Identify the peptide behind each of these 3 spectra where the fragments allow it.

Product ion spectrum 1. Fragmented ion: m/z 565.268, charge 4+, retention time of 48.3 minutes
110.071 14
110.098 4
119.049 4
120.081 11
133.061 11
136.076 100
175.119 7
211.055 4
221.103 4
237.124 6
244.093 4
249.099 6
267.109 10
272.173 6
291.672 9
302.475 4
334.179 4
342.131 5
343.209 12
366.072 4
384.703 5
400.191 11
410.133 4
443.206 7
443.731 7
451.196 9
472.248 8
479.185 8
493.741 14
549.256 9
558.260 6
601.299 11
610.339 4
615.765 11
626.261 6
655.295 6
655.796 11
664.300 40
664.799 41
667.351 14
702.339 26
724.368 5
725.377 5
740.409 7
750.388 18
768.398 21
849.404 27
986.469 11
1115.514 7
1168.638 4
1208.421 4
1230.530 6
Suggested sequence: DQRPLGTYPDEHFTEEAPR 99%
Interpreted peaks:
Y immonium	136.076
y11++ 13C	664.799
y11++	664.300
y7	849.404
y6	702.339
b7	768.398
b7-H2O	750.388
b6	667.351
y8++	493.741
H immonium	110.071
y3	343.209
y5	601.299
F immonium	120.081
y8	986.469
y10++	615.765
y11-NH3++	655.796
b3	400.191
int EH	267.109
y9-H2O++	549.256
y4	472.248
int PDEH	479.185
y1	175.119
y11+++	443.206
a7	740.409
y9	1115.514
y10	1230.530
y2	272.173
int EH-H2O	249.099
int PDEHF	626.261
y11-H2O++	655.295
y9++	558.260
int PDE	342.131
b7++	384.703
b2	244.093
b6++	334.179
b5	610.339

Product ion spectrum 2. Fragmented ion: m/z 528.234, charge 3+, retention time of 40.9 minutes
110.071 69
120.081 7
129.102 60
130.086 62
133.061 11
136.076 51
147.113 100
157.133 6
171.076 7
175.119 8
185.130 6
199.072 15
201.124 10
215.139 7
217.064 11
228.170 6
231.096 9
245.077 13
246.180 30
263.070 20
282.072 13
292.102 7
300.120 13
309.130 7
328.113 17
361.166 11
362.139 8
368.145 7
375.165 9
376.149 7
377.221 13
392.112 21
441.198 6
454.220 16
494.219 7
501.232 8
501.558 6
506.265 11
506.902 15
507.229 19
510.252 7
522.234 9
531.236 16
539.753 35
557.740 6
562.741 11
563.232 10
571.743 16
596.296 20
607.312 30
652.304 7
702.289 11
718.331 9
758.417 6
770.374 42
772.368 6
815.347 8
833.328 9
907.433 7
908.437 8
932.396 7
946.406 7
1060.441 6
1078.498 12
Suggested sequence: M(ox)DEIGNHYTEMVK 99%
Interpreted peaks:
y1	147.113
H immonium	110.071
y1-NH3	130.086
y1-H2O	129.102
Y immonium	136.076
y6	770.374
y9++	539.753
y2	246.180
y5	607.312
b3	392.112
b2	263.070
y10++	596.296
b3-CH4SO	328.113
y7++	454.220
y9-NH3++	531.236
parent-CH4SO+++	506.902
b2-CH4SO	199.072
int DE	245.077
y3	377.221
y9	1078.498
y4	506.265
parent-H2O+++	522.234
y12++	718.331
int TE	231.096
int TEM	362.139
int GNH	309.130
y11-NH3++	652.304
y7	907.433
y2-H2O	228.170
b4-CH4SO	441.198

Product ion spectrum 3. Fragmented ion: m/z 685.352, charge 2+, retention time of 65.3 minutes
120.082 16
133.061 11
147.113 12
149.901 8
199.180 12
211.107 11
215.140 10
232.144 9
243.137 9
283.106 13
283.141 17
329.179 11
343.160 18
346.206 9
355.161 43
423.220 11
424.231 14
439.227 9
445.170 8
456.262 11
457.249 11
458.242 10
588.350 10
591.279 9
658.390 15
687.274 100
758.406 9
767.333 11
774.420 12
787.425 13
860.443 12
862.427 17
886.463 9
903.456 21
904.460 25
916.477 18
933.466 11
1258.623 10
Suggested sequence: none found

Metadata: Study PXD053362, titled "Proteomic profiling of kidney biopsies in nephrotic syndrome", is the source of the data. The sample analysed here came from Homo sapiens. Experimental condition: material: laser-microdissected kidney biopsy tissue (FFPE); clinical group: idiopathic nephrotic syndrome. Protease for the digest: trypsin. Mass spectrometer: Orbitrap Exploris 480. Fragmentation method: HCD.